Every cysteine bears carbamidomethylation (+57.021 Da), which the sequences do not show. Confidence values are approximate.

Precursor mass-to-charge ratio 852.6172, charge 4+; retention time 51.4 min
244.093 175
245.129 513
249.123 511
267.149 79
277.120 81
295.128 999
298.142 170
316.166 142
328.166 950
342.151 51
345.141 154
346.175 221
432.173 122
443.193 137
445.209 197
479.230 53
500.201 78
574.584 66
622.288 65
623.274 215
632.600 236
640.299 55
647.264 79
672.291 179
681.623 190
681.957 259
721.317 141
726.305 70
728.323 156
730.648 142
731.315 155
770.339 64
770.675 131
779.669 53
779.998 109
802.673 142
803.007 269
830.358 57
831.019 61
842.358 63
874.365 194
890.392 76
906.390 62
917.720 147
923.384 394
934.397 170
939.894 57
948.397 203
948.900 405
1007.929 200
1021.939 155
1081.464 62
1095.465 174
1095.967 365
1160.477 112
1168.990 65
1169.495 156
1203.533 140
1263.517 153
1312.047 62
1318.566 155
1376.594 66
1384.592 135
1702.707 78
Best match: FPAESDKDALEDHMDGHFFFSTQDPFTFE - 99%
Modifications: none
Theoretical neutral mass: 3406.4401 Da
Protein match: Calcium-binding and coiled-coil domain-containing protein 1 (CALCOCO1, Q9P1Z2)
Measured neutral mass: 3406.440 Da
Residues the ladder does not order: F1-P2, S5-D6, K7-D8, A9-E11, M14-H17, S21-T22, Q23-D24, P25-T27, F28-E29
Fragment matches: {"y2": 295.128, "PFT-H2O internal": 328.166, "b2": 245.129, "FT internal": 249.123, "b17²⁺ M+1": 948.900, "b24³⁺": 923.384, "b19²⁺ M+1": 1095.967, "b18³⁺ M+1": 681.957, "b17³⁺": 632.600, "PFT internal": 346.175, "b17²⁺": 948.397, "b4": 445.209, "b18³⁺": 681.623, "QD internal": 244.093, "b19²⁺": 1095.465, "PAE internal": 298.142, "b13²⁺": 728.323, "b20²⁺ M+1": 1169.495, "b12": 1318.566, "b18²⁺": 1021.939, "TQD internal": 345.141, "b19³⁺": 730.648, "b3": 316.166, "b11": 1203.533, "b24²⁺": 1384.592, "STQD internal": 432.173, "b20-NH3²⁺": 1160.477, "b20³⁺ M+1": 779.998, "y2-H2O": 277.120, "b6": 647.264, "PAESD internal": 500.201, "b8": 890.392, "b20²⁺": 1168.990, "y5-H2O": 622.288, "b22³⁺": 842.358, "b17-NH3²⁺": 939.894, "y5": 640.299, "b20³⁺": 779.669}

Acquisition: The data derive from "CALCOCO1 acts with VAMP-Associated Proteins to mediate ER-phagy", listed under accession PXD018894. The sample material stems from Homo sapiens. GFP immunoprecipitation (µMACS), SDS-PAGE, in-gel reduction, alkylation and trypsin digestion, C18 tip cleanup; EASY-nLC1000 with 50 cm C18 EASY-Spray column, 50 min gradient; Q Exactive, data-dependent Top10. Recorded for this sample: strain: Flp-In T-REx HEK293; material: cell lysate; genotype: stable expression of EGFP-CALCOCO1; treatment: bait: EGFP-CALCOCO1; extract: GFP immunoprecipitate. Protease: trypsin. These are HCD spectra acquired on Q Exactive.